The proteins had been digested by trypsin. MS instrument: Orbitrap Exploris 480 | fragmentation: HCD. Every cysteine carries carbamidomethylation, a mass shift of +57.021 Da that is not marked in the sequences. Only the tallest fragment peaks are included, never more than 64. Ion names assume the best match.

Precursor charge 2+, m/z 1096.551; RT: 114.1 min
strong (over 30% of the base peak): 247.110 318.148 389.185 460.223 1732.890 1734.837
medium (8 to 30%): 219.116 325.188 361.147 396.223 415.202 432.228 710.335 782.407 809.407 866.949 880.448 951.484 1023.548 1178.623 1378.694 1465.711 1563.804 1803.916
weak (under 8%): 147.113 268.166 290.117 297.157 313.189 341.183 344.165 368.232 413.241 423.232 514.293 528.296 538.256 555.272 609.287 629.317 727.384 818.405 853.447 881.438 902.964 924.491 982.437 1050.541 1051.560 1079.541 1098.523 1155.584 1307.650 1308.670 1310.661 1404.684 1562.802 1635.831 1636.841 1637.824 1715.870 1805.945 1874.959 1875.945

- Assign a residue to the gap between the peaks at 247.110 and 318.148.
  A difference of 71.038 is observed; it matches alanine (A), residue mass 71.037.

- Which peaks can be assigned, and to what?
  - 147.113: y1 +K
- 423.232: y3 +FE
- 538.256: y4 +D
- 609.287: y5 +A
- 710.335: y6 +T
- 809.407: y7 +V
- 880.448: y8 +A
- 951.484: y9 +A
- 1050.541: y10 +V
- 1178.623: y11 +Q
- 1307.650: y12 +E
- 1378.694: y13 +A
- 1465.711: y14 +S
- 1635.831: y16 +GL
- 818.405: y16++
- 1732.890: y17 +P
- 866.949: y17++
- 1803.916: y18 +A
- 1874.959: y19 +A
- 247.110: b2 +M[Oxidation]V
- 318.148: b3 +A
- 389.185: b4 +A
- 460.223: b5 +A
- 727.384: b8 +PGL
- 1715.870: y17-NH3
- 325.188: b4-CH4SO
- 396.223: b5-CH4SO
- 1636.841: b18-H2O
- 1637.824: b18-NH3
- 219.116: a2
- 432.228: a5
- 268.166: int(PGL)
- 297.157: int(AAPG)
- 313.189: int(VAAA)

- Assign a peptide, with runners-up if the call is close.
  M[Oxidation]VAAAPGLSAEQVAAVTADFEK
Certainty: confident, 99%

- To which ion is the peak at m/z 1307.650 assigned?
  m/z 1307.650 is due to y12, that is, the last 12 residues (EQVAAVTADFEK), charge 1+.

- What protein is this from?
  Conserved hypothetical exported protein (RL4103, Q1MBU1, Rhizobium johnstonii), residues 245 to 266 (shared; other genes: 3).